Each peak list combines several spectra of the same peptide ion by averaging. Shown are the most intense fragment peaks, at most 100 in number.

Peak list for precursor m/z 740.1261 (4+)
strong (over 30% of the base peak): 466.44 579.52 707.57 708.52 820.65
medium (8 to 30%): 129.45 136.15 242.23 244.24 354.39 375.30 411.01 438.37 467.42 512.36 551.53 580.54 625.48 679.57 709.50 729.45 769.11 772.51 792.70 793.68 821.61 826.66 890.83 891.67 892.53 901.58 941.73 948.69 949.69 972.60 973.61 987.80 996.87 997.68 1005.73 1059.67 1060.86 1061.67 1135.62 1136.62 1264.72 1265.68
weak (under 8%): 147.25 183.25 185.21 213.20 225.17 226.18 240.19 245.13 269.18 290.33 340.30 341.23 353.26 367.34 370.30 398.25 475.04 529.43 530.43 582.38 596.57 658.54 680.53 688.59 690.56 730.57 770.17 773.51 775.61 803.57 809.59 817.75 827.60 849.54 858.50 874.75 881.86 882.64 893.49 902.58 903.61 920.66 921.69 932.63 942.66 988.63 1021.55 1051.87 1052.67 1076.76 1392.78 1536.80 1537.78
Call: RPLVLQLQQTEDGSQEYAEFLHMPK (99%)
PTMs: none | Elemental formula: C131H205N35O41S
Ion assignments:
ion	m/z
imm. Y	136.15
y1	147.25
y2	244.24
b5++	290.33
b6++	354.39
b3	367.34
y3	375.30
b7++	411.01
a4	438.37
b4	466.44
b4 isotope	467.42
b8++	475.04
y4	512.36
a5 or y14+++	551.53
b5	579.52
b5 isotope	580.54
y5	625.48
a6	679.57
b6-NH3	690.56
b6	707.57
b6 isotope	708.52
y13++	769.11
y6	772.51
y6 isotope	773.51
b7-NH3	803.57
b7	820.65
b7 isotope	821.61
y14++	826.66
y15++	890.83
y7	901.58
y7 isotope	902.58
a8	920.66
y16++	941.73
b8	948.69
b8 isotope	949.69
y8	972.60
y8 isotope	973.61
y17++	1005.73
b9-NH3	1059.67
b9	1076.76
y9	1135.62
y9 isotope	1136.62
y10	1264.72
y10 isotope	1265.68
y11	1392.78
y13	1536.80
y13 isotope	1537.78

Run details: The sample was taken from Zea mays. Fragmentation type: HCD. Fragments were measured at unit resolution, so match them within 0.5 m/z.